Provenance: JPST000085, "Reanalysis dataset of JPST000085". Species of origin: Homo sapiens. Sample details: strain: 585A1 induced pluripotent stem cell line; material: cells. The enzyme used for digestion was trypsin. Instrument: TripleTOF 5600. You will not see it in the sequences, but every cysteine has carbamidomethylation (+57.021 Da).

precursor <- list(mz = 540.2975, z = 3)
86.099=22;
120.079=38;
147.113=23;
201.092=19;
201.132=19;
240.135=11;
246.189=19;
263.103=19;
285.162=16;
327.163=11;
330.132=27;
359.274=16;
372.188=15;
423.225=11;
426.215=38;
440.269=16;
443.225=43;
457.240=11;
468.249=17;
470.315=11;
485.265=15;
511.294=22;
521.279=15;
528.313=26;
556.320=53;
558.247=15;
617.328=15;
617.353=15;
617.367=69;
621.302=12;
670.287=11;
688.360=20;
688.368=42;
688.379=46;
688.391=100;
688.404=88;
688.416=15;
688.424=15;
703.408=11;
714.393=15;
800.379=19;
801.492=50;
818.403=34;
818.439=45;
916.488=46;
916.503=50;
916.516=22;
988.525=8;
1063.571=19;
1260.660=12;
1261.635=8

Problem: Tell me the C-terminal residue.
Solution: Lysine, i.e. K.

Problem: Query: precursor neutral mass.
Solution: Result 1617.871 Da; calc: (m/z − 1.00728) × 3.

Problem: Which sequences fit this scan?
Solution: LSGLNAFDIAEELVK
Confidence: near certain

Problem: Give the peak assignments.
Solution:
  86.099 L/I immonium
  120.079 F immonium
  147.113 y1
  240.135 b3-H2O
  330.132 AEE internal
  372.188 SGLN internal
  468.249 b5-NH3
  485.265 b5
  528.313 a6
  556.320 b6
  617.353 y5
  688.391 y6
  818.403 b8
  916.503 y8
  1063.571 y9

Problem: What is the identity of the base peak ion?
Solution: You are looking at y6 at m/z 688.391, which corresponds to the last 6 residues (AEELVK), charge 1+.

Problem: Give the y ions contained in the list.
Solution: y1, y5, y6, y8 and y9.